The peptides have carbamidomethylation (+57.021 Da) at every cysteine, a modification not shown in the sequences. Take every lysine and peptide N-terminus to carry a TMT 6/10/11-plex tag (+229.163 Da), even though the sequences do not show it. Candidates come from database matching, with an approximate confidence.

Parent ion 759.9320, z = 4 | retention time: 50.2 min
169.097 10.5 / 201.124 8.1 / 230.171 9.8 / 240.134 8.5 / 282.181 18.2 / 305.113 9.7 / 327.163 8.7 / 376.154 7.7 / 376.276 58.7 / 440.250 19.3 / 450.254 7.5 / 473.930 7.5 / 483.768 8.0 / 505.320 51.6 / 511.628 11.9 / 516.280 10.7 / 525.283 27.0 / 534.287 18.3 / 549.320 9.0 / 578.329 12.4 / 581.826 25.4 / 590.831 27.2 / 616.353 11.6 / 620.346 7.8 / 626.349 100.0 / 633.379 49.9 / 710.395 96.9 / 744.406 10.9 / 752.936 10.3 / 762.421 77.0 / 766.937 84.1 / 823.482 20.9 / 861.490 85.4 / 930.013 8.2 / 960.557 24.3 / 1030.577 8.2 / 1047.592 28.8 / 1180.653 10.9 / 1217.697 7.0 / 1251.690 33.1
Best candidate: AVDHINSTIAPALISSGLSVVEQEK (prob. 99%)
Explained intensity: 89%
Bonds covered: 16 of 24
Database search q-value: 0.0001
Observed mass: 3035.699 Da
Peak identities: 169.097 internal AP | 201.124 internal IS | 230.171 cleaved tag | 240.134 internal APA | 282.181 internal IAP | 376.276 y1 | 440.250 b6^2+ | 483.768 b7^2+ | 505.320 y2 | 525.283 b8-18^2+ | 534.287 b8^2+ | 581.826 b9-18^2+ | 590.831 b9^2+ | 616.353 y3-17 | 626.349 b10^2+ | 633.379 y3 | 710.395 b12^2+ | 744.406 y4-18 | 762.421 y4 | 766.937 b13^2+ | 823.482 b14^2+ | 861.490 y5 | 930.013 b17-18^2+ | 960.557 y6 | 1047.592 y7 | 1180.653 b9 | 1217.697 y9 | 1251.690 b10

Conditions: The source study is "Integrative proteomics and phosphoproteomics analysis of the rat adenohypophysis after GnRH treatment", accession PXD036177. Taxon: Rattus norvegicus. Sample conditions: material: adenohypophysis; multiplexed conditions: negative control and GnRH (gonadorelin) treated. enzyme=trypsin. Mass spectrometer: Q Exactive HF. Fragmentation method: HCD.